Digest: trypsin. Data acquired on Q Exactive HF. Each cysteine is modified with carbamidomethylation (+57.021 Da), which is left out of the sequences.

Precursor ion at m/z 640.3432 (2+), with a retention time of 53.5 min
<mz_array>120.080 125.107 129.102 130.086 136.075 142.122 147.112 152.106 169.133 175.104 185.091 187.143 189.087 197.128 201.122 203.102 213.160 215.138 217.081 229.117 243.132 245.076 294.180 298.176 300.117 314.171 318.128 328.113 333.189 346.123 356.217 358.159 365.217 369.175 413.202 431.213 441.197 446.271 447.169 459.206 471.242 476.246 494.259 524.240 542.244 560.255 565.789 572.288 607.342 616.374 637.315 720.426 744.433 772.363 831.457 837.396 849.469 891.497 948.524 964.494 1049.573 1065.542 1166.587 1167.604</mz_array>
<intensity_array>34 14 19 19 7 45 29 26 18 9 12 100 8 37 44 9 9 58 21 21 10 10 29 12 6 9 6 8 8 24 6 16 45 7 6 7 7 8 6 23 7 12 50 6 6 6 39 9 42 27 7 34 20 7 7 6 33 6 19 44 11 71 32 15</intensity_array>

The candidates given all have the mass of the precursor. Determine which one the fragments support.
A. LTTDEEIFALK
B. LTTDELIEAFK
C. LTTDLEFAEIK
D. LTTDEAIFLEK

Which one? B, LTTDELIEAFK. Ion types: b and y; matched: 9 for A, 13 for B, 8 for C and 9 for D.

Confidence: confident, 99%
Fragment annotation:
m/z 187.143: a2
m/z 1065.542: y9
m/z 215.138: b2
m/z 494.259: y4
m/z 365.217: y3
m/z 964.494: y8
m/z 607.342: y5
m/z 197.128: b2-H2O
m/z 120.080: imm F
m/z 720.426: y6
m/z 849.469: y7
m/z 1166.587: y10
m/z 147.112: y1
m/z 294.180: y2
m/z 346.123: internal-TDE
m/z 459.206: internal-TDEL
m/z 217.081: internal-TD
m/z 129.102: y1-H2O
m/z 130.086: y1-NH3
m/z 358.159: internal-DEL
m/z 185.091: internal-TT-H2O
m/z 476.246: y4-H2O
m/z 298.176: b3-H2O
m/z 243.132: internal-EL
m/z 245.076: internal-DE
m/z 203.102: internal-TT
m/z 314.171: internal-IEA
m/z 189.087: internal-TD-CO
m/z 328.113: internal-TDE-H2O
m/z 831.457: y7-H2O
m/z 431.213: b4
m/z 471.242: internal-DELI
m/z 542.244: b5-H2O
m/z 356.217: internal-ELI
m/z 413.202: b4-H2O
m/z 447.169: internal-TTDE
m/z 300.117: internal-TTD-H2O
m/z 560.255: b5
m/z 318.128: internal-TTD